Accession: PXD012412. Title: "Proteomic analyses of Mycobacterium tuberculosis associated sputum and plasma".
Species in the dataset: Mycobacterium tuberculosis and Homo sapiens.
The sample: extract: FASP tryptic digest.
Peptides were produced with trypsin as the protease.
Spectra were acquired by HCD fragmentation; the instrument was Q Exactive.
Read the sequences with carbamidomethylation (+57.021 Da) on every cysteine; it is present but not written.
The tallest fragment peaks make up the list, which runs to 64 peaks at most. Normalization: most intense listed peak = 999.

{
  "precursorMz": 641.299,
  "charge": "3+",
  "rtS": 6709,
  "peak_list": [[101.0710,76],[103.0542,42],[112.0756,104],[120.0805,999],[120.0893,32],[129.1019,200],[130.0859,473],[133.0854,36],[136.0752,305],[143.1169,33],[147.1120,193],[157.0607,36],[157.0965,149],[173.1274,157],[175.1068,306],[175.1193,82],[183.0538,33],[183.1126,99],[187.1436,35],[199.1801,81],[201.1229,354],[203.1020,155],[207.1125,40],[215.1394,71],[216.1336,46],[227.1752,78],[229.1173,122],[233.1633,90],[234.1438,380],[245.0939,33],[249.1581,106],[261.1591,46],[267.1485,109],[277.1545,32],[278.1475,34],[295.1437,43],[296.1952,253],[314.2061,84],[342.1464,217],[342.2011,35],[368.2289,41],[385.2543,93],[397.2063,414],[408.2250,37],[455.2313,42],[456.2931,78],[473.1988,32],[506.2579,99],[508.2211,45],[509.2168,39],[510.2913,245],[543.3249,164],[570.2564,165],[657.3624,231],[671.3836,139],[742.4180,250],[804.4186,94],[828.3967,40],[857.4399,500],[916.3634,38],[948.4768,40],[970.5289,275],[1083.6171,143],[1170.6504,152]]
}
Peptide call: TTPPM[Oxidation]LDSDGSFFLYSK (confidence 98%)
Formula: C87H128N18O29S; Theoretical neutral mass: 1920.8815 Da; Explained intensity: 60%; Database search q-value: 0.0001; Observed mass: 1920.875 Da
Explained peaks: y(1) at 147.1120 | y(2) at 234.1438 | y(4) at 510.2913 | y(5) at 657.3624 | y(6) at 804.4186 | y(8) at 948.4768 | b(2) at 203.1020 | b(4) at 397.2063 | y(1)-H2O at 129.1019 | y(1)-NH3 at 130.0859 | y(2)-H2O at 216.1336 | a(2) at 175.1068 | internal LD-CO at 201.1229 | internal LD at 229.1173 | internal FL-CO at 233.1633 | internal PM[Oxidation] at 245.0939 | internal LY-CO at 249.1581 | internal FL at 261.1591 | internal FF-CO at 267.1485 | internal LY at 277.1545 | internal FF at 295.1437 | internal PPM[Oxidation] at 342.1464 | internal FFL at 408.2250 | internal PPM[Oxidation]L at 455.2313 | internal PPM[Oxidation]LD at 570.2564 | F immonium at 120.0805 | Y immonium at 136.0752